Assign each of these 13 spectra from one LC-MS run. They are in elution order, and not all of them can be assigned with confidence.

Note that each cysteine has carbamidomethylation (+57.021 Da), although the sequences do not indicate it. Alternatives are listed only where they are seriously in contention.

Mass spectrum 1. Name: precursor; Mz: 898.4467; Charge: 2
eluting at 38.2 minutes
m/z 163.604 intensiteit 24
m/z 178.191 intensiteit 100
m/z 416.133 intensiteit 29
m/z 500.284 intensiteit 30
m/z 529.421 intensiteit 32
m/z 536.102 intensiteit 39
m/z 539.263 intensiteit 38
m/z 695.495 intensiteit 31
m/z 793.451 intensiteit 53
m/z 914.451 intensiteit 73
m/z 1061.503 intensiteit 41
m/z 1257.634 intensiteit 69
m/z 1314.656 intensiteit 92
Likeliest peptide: TKDHGPVFGPCSQLPR (probable, 90%)
Peak labels: 539.263 -> b5 | 914.451 -> y8 | 1061.503 -> y9 | 1257.634 -> y11 | 1314.656 -> y12

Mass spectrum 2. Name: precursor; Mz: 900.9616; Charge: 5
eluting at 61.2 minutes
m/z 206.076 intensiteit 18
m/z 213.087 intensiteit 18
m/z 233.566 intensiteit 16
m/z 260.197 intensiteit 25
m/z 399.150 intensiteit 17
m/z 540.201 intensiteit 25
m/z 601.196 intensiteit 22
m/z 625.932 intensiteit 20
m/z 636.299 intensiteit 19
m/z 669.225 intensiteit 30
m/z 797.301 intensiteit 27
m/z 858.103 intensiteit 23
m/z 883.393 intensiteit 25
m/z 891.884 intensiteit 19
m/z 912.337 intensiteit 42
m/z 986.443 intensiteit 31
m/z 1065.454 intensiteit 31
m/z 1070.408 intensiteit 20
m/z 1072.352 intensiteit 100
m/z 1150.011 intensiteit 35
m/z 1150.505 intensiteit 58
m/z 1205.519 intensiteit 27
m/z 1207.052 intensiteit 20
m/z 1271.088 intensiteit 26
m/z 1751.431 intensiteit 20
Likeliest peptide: HCNQEQDCPDGSDEAGCLQGLNECLHNNGGCSHICTDLK as its M+1 isotope (uncertain, 50%)
Peak labels: 213.087 -> internal PD | 260.197 -> y2 | 399.150 -> b6(2+) | 540.201 -> b4 | 636.299 -> y5 | 797.301 -> b6 | 912.337 -> b7 | 986.443 -> y26(3+) | 1072.352 -> b8 | 1150.011 -> y20(2+) | 1150.505 -> y20(2+) 13C | 1205.519 -> y21-17(2+)

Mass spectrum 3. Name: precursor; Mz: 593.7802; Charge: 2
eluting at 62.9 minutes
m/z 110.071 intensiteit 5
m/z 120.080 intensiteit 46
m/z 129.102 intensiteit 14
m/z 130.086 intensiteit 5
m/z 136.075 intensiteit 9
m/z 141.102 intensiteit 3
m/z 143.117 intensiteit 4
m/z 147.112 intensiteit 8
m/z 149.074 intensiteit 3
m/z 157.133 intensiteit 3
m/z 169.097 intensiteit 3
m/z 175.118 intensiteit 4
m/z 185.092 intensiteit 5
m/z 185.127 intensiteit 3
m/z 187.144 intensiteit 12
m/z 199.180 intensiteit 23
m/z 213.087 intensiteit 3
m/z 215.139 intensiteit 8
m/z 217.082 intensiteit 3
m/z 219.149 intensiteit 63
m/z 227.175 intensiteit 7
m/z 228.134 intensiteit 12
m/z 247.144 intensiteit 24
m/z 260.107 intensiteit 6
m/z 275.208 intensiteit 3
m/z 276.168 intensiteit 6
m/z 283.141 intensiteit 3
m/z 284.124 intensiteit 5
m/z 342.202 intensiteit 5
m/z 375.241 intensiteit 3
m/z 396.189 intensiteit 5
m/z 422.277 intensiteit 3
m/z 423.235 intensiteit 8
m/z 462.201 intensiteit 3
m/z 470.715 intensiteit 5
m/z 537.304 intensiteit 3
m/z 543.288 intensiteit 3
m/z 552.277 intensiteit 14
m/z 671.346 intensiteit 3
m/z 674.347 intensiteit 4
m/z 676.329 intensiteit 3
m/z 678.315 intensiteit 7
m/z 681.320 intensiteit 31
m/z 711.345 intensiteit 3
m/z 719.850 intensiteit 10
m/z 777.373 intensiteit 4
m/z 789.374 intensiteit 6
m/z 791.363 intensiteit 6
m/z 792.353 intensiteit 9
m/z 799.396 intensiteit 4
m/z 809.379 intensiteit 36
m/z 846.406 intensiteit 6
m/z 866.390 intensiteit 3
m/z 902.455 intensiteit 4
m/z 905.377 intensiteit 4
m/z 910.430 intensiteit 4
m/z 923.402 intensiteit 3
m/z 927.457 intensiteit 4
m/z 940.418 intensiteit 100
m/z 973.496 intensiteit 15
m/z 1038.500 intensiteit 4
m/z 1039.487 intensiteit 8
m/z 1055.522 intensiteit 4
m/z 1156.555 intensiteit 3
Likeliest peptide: FVMQEEFSR(+14.02) (uncertain, 50%) / FVMQEE(+14.02)FSR (outside chance, 5%)
The doubt is over which residue is modified.
Peak labels, assuming the first: 120.080 -> imm F | 219.149 -> a2 | 247.144 -> b2 | 260.107 -> internal MQ | 276.168 -> y2 | 396.189 -> y6-18(2+) | 423.235 -> y3 | 462.201 -> y7-17(2+) | 470.715 -> y7(2+) | 552.277 -> y4 | 681.320 -> y5 | 791.363 -> y6-18 | 792.353 -> y6-17 | 809.379 -> y6 | 940.418 -> y7 | 1039.487 -> y8

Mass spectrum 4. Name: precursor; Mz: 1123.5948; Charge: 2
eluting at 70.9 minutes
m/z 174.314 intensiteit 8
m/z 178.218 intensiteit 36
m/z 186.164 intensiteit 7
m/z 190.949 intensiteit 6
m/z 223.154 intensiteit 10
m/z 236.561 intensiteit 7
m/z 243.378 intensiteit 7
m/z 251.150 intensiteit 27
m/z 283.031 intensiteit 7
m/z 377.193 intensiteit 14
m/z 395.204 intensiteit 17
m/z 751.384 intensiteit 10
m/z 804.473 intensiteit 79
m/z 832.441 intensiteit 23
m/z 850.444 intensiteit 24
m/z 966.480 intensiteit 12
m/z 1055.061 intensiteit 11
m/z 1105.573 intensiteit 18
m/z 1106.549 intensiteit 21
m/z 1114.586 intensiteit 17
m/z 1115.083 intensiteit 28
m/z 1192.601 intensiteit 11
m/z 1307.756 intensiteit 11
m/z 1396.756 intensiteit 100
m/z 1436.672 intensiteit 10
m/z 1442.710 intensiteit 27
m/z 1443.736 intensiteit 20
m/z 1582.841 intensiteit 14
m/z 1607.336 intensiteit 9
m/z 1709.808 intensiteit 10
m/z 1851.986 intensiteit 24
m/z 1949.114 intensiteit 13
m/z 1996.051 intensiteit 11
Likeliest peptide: HLGSPATSVPGMGLHPPGPPLAR (probable, 90%)
Peak labels: 223.154 -> a2 | 251.150 -> b2 | 377.193 -> b4-18 | 395.204 -> b4 | 751.384 -> b8 | 804.473 -> y8 | 832.441 -> b9-18 | 850.444 -> b9 | 1055.061 -> y22(2+) | 1114.586 -> prec-18(2+) | 1115.083 -> prec-17(2+) | 1192.601 -> b13 | 1396.756 -> y14 | 1442.710 -> b15 | 1582.841 -> y16 | 1851.986 -> y19 | 1996.051 -> y21

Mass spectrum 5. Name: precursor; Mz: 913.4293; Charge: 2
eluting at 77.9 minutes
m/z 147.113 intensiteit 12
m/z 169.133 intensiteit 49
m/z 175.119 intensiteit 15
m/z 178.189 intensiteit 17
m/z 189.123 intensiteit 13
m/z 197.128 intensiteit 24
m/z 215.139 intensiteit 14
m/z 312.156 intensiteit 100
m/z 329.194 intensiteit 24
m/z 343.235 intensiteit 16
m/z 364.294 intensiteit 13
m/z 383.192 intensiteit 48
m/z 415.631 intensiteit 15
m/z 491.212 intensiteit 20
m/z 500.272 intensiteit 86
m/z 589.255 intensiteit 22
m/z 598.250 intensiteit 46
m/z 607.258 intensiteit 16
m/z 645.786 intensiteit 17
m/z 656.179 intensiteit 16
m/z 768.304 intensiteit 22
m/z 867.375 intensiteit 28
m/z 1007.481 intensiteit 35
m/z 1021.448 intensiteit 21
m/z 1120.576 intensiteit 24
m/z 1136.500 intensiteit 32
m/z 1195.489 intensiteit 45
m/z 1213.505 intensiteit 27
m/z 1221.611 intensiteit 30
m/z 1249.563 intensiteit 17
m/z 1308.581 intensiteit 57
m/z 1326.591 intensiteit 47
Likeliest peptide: ESGGHHYVNMTLPVDAV (probable, 90%)
Peak labels: 169.133 -> internal PV-28 | 189.123 -> y2 | 197.128 -> internal PV | 215.139 -> internal TL | 312.156 -> internal PVD | 383.192 -> internal PVDA | 491.212 -> b9(2+) | 500.272 -> y5 | 598.250 -> b11-18(2+) | 607.258 -> b11(2+) | 768.304 -> b7 | 867.375 -> b8 | 1195.489 -> b11-18 | 1213.505 -> b11 | 1221.611 -> y11 | 1308.581 -> b12-18 | 1326.591 -> b12

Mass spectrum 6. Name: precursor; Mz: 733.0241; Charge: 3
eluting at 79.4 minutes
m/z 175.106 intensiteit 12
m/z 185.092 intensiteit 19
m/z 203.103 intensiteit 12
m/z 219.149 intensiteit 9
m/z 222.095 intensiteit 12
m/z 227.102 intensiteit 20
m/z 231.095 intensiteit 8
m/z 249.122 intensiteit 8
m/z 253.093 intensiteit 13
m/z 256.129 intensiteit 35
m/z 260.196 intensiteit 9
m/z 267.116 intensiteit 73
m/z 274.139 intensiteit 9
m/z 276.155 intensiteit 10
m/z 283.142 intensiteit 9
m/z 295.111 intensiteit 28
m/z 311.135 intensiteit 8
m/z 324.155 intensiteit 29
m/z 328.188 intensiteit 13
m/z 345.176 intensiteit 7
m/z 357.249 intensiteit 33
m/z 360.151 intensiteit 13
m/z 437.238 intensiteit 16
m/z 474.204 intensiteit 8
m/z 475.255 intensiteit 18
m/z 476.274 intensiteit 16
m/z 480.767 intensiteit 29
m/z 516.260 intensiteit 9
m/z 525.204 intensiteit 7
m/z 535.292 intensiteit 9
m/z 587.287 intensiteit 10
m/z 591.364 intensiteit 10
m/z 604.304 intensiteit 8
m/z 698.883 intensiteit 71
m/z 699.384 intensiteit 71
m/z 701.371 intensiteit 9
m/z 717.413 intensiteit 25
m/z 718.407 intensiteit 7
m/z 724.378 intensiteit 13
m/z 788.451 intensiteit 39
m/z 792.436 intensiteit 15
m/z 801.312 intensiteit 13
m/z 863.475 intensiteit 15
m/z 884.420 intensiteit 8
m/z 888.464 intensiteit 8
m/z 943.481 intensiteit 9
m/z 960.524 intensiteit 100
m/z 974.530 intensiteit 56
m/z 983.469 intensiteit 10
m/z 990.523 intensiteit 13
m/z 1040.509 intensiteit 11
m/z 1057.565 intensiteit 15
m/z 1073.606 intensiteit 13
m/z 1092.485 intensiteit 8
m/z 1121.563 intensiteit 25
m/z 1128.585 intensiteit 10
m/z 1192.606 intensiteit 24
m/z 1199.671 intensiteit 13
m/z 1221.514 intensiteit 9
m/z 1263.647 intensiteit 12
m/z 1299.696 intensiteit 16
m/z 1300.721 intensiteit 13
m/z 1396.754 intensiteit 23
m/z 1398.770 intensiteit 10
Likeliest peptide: MYFTEEPPELPANSPHPLK (secure, 99%)
Peak labels: 260.196 -> y2 | 267.116 -> a2 | 283.142 -> internal PAN | 295.111 -> b2 | 324.155 -> internal EPP | 357.249 -> y3 | 437.238 -> internal PPEL | 480.767 -> y9(2+) | 591.364 -> y5 | 698.883 -> y13(2+) | 699.384 -> y13(2+) 13C | 792.436 -> y7 | 801.312 -> b6 | 863.475 -> y8 | 960.524 -> y9 | 1073.606 -> y10 | 1299.696 -> y12 | 1396.754 -> y13

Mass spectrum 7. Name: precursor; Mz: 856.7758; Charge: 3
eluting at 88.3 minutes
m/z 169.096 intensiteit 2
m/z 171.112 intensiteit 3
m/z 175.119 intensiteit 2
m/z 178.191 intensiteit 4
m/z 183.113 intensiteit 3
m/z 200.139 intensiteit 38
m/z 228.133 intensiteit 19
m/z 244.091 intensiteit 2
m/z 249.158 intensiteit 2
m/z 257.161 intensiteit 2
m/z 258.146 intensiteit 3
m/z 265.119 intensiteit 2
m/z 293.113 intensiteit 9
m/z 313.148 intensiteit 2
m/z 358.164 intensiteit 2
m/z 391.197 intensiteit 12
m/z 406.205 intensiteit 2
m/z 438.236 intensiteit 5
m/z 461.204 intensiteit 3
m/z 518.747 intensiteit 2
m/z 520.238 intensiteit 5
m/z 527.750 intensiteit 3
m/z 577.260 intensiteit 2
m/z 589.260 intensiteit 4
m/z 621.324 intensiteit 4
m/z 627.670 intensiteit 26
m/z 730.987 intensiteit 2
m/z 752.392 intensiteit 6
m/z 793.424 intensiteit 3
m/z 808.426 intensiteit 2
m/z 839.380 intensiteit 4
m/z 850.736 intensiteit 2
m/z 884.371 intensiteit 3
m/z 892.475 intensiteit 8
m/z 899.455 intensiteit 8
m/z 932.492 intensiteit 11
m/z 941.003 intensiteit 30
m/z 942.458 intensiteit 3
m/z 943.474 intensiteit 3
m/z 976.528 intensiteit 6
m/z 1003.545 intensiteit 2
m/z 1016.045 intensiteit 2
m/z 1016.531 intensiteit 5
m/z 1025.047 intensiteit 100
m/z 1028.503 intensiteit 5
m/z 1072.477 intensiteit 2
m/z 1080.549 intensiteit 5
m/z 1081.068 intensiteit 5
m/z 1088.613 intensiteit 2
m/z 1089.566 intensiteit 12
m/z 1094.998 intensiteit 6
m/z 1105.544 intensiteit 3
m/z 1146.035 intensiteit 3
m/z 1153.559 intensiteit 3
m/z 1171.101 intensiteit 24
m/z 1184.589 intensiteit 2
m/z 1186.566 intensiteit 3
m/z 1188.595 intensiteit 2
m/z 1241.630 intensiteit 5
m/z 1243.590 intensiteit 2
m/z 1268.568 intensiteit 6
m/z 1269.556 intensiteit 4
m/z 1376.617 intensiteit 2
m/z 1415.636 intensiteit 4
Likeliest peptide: NIYEPAPPTGPTQRPLETLGNFR (probable, 90%)
Peak labels: 169.096 -> internal PA | 171.112 -> internal LG | 175.119 -> y1 | 200.139 -> a2 | 228.133 -> b2 | 265.119 -> internal YE-28 | 293.113 -> internal YE | 391.197 -> b3 | 461.204 -> internal YEPA | 520.238 -> b4 | 793.424 -> y14(2+) | 892.475 -> y16(2+) | 932.492 -> y8-17 | 941.003 -> y17(2+) | 976.528 -> y18(2+) | 1016.045 -> y19-18(2+) | 1016.531 -> y19-17(2+) | 1025.047 -> y19(2+) | 1089.566 -> y20(2+) | 1171.101 -> y21(2+) | 1188.595 -> b22-18(2+)

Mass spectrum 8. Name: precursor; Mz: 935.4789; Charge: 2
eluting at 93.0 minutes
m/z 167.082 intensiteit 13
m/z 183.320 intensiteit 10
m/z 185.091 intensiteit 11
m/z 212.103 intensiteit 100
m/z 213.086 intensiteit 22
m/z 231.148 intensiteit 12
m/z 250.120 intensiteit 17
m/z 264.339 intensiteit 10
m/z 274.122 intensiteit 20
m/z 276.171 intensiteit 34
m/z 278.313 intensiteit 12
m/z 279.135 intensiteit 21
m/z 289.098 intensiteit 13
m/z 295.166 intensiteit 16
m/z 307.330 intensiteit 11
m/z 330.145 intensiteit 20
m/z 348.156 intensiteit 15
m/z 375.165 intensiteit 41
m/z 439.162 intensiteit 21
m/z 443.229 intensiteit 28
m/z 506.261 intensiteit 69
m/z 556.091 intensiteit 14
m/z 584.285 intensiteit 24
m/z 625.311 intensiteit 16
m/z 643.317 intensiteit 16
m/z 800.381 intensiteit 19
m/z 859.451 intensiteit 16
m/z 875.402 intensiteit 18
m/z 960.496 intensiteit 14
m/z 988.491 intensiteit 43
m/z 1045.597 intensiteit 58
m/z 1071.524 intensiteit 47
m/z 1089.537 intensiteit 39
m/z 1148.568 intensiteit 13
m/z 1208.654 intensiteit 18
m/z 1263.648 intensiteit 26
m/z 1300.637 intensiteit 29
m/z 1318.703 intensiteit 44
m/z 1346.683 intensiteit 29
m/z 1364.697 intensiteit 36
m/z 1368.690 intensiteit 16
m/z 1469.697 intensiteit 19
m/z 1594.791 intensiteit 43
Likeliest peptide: FKPSYVHSFGLTPNYI (probable, 90%)
Peak labels: 276.171 -> b2 | 295.166 -> y2 | 330.145 -> internal PSY-18 | 348.156 -> internal PSY | 375.165 -> internal PNY | 443.229 -> b4-17 | 506.261 -> y4 | 584.285 -> internal PSYVH | 859.451 -> b7 | 1148.568 -> y10 | 1263.648 -> b11 | 1346.683 -> b12-18 | 1364.697 -> b12 | 1594.791 -> y14

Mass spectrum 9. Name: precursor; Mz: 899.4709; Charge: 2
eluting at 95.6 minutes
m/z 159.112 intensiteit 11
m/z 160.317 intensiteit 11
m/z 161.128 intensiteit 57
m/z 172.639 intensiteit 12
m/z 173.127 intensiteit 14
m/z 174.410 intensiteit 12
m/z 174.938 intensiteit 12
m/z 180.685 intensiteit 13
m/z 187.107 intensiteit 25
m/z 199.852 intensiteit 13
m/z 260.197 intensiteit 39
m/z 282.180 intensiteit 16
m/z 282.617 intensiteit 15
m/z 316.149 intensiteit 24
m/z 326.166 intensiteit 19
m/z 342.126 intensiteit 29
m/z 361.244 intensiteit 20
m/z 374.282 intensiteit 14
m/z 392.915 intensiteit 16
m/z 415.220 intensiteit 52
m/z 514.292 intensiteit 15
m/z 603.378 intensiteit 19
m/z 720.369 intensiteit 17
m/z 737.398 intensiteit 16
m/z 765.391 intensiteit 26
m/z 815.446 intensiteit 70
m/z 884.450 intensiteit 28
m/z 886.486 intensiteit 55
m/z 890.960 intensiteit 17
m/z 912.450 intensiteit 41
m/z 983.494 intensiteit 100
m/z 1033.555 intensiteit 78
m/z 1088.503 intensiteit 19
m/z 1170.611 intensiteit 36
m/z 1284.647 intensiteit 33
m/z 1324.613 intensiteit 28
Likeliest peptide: unknown

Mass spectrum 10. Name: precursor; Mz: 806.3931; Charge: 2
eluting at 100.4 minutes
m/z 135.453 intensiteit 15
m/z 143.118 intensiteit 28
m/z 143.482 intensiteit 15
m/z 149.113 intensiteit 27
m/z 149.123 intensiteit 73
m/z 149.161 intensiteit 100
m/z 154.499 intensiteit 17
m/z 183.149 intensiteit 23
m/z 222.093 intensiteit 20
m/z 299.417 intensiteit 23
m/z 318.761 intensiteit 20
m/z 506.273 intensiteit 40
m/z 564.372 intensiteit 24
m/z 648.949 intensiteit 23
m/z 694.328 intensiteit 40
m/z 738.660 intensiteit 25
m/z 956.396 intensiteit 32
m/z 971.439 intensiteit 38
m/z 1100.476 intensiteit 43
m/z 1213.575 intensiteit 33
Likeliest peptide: AVVELENYGMPFSR (probable, 90%)
Peak labels: 143.118 -> a2 | 506.273 -> y4 | 694.328 -> y6 | 971.439 -> y8 | 1100.476 -> y9 | 1213.575 -> y10

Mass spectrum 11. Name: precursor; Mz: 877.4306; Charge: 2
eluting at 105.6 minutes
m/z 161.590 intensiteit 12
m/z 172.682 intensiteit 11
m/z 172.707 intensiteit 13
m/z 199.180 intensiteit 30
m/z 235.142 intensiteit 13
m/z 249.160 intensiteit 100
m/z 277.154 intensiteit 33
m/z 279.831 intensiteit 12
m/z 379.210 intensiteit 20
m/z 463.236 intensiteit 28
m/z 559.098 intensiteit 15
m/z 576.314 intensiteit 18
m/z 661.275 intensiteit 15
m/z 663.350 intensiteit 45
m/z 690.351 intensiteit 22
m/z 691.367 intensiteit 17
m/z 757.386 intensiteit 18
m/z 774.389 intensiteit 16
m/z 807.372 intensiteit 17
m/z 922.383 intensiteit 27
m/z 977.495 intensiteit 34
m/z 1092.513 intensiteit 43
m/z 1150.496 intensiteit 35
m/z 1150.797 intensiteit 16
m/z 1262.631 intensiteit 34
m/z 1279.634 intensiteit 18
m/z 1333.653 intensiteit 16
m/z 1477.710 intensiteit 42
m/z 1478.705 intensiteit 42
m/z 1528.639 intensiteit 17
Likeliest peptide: YIGSAGLDWQSLGQMK (secure, 99%)
Peak labels: 249.160 -> a2 | 277.154 -> b2 | 463.236 -> y4 | 576.314 -> y5 | 663.350 -> y6 | 774.389 -> y7-17 | 977.495 -> y8 | 1092.513 -> y9 | 1262.631 -> y11 | 1333.653 -> y12 | 1477.710 -> y14 | 1478.705 -> y14 13C

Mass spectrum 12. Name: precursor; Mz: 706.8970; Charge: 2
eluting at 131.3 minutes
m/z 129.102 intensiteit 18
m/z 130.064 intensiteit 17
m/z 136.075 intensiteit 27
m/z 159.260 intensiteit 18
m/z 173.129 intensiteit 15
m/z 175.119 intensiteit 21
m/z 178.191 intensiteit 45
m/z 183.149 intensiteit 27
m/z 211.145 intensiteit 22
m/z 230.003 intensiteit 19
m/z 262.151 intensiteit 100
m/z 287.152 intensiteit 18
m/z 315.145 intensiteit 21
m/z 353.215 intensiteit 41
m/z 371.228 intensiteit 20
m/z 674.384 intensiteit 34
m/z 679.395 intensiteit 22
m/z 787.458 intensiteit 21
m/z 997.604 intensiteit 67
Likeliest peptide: QWTPLIILAN(+0.98)SR (secure, 98%)
Peak labels: 175.119 -> y1 | 183.149 -> internal PL-28 | 211.145 -> internal PL | 262.151 -> y2 | 287.152 -> a2 | 315.145 -> b2 | 674.384 -> y6 | 787.458 -> y7 | 997.604 -> y9

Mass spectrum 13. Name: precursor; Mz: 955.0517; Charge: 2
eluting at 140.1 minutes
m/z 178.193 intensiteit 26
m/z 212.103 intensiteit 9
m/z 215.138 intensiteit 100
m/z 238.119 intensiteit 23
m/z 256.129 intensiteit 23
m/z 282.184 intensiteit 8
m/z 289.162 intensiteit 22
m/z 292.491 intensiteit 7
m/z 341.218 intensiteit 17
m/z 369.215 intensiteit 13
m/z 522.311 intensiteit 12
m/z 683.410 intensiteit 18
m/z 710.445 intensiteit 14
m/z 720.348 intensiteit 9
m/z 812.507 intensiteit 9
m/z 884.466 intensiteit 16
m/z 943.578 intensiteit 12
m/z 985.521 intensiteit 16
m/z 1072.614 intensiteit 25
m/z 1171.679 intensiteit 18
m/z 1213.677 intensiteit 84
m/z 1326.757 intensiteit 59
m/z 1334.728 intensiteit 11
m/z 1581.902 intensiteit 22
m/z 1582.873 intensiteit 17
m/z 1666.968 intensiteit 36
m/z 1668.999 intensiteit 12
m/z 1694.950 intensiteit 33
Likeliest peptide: RLLEVVTSISDIPTGIPV (probable, 90%)
Peak labels: 215.138 -> y2 | 238.119 -> internal PTG-18 | 256.129 -> internal PTG | 369.215 -> internal IPTG | 710.445 -> b6 | 1213.677 -> b11 | 1326.757 -> b12 | 1581.902 -> b15 | 1666.968 -> a16 | 1694.950 -> b16

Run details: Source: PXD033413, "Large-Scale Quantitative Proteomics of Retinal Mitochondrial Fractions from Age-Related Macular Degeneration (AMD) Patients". Species sampled: Homo sapiens. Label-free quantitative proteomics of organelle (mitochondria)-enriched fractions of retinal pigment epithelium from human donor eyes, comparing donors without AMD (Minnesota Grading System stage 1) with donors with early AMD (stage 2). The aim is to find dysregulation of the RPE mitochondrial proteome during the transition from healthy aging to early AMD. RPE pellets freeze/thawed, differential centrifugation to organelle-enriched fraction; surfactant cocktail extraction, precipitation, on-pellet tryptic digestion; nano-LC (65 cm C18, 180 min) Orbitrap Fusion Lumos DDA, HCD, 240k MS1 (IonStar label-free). Digestion protease: trypsin. The instrument was Orbitrap Fusion Lumos.